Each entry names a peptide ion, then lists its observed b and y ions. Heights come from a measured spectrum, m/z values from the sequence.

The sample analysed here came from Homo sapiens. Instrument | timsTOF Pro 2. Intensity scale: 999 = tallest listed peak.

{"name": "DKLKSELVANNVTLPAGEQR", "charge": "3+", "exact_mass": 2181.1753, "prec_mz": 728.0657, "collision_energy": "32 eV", "mz": [329.169,357.213,457.271,485.308,489.242,560.279,572.340,599.812,606.833,656.367,657.331,701.383,706.891,763.433,770.416,814.467,871.463,913.492,913.535,970.034,970.532,1034.081,1084.575,1098.615], "relInt": [370,120,523,48,336,110,53,163,504,235,615,240,163,360,230,48,999,288,120,58,183,288,274,48], "annotation": ["y6²⁺","b3","b8²⁺","b4","y4","y5","b5","y11²⁺","b11²⁺","b12²⁺","y6","b6","b13²⁺","b14²⁺","y7","b7","y8","y17²⁺","b8","y18²⁺","y9","y19²⁺","y10","b10"]}

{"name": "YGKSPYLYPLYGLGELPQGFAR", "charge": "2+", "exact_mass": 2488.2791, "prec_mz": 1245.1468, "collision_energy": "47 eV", "mz": [436.219,450.246,696.335,972.483,1517.811], "relInt": [736,430,999,139,166], "annotation": ["b4","y4","b6","b8","y14"]}

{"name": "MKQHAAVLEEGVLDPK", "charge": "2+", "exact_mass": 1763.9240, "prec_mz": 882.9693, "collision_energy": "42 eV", "mz": [244.166,260.143,359.193,388.201,472.277,525.260,571.345,596.297,628.366,667.334,757.409,766.403,879.487,886.452,999.536,1008.530,1098.604,1137.572,1169.641,1194.594,1240.678,1293.662,1377.737,1406.746,1505.796,1521.773], "relInt": [999,420,166,206,79,690,547,491,230,293,389,79,460,484,103,182,412,309,404,222,380,484,428,87,389,95], "annotation": ["y2","b2","y3","b3","y4","b4","y5","b5","y6","b6","y7","b7","b8","y8","y9","b9","y10","b10","y11","b11","y12","b12","y13","b13","y14","b14"]}

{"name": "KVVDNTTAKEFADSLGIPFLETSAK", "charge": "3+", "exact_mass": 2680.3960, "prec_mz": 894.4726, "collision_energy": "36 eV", "mz": [327.239,406.230,442.266,446.742,503.284,535.272,543.793,556.309,617.327,648.356,652.846,657.357,710.359,753.875,758.404,795.425,810.417,829.441,838.928,892.477,895.470,926.988,943.997,957.536,1005.562,1013.031,1062.583,1063.554,1086.579,1120.576,1138.594,1175.667,1178.089,1189.118,1227.624,1233.647,1277.158,1377.726,1419.711,1448.763], "relInt": [155,149,500,297,178,250,161,309,291,71,303,77,351,280,125,119,161,238,589,565,999,422,333,65,392,232,143,285,125,274,155,416,71,274,59,65,280,291,59,262], "annotation": ["b3","y4","b4","y8²⁺","y9²⁺","y5","b10²⁺","b5","b11²⁺","y6","b12²⁺","b6","b13²⁺","b14²⁺","b7","y7","b15²⁺","b8","b16²⁺","y8","b17²⁺","y17²⁺","b18²⁺","b9","y9","y19²⁺","y10","y20²⁺","b10","y21²⁺","b21²⁺","y11","y22²⁺","b22²⁺","y23²⁺","b11","y24²⁺","y13","b13","y14"]}